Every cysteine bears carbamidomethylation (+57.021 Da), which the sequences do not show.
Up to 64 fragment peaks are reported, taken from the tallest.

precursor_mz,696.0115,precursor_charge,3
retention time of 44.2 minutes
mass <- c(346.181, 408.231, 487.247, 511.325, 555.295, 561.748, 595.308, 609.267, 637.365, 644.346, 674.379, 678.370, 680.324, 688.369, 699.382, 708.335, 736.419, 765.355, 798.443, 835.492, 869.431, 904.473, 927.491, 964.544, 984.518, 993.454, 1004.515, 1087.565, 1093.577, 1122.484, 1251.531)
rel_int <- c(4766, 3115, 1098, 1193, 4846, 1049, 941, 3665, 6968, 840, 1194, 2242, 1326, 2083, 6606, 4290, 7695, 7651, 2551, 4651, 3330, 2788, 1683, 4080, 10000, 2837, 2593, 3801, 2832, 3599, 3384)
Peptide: NDIHEVGPMEEVVYDLVK
Estimated confidence: probable
Formula: C92H144N22O31S
Calculated monoisotopic mass: 2085.0089 Da
Bonds covered: 8 of 17
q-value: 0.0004
Measured neutral mass: 2085.013 Da
Order taken from the database: N1-E5, P8-M9, Y14-K18
Peak assignments: 561.748 = b10++ | 609.267 = b5 | 637.365 = y5 | 708.335 = b6 | 736.419 = y6 | 765.355 = b7 | 835.492 = y7 | 964.544 = y8 | 993.454 = b9 | 1093.577 = y9 | 1122.484 = b10 | 1251.531 = b11

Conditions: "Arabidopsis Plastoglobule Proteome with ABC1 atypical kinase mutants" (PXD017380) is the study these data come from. Taxon: Arabidopsis thaliana. Recorded for this sample: strain: Col-0; time: 2.5 weeks growth; medium: soil, 16 hour photoperiod. The protease here was trypsin. Source instrument: Q Exactive.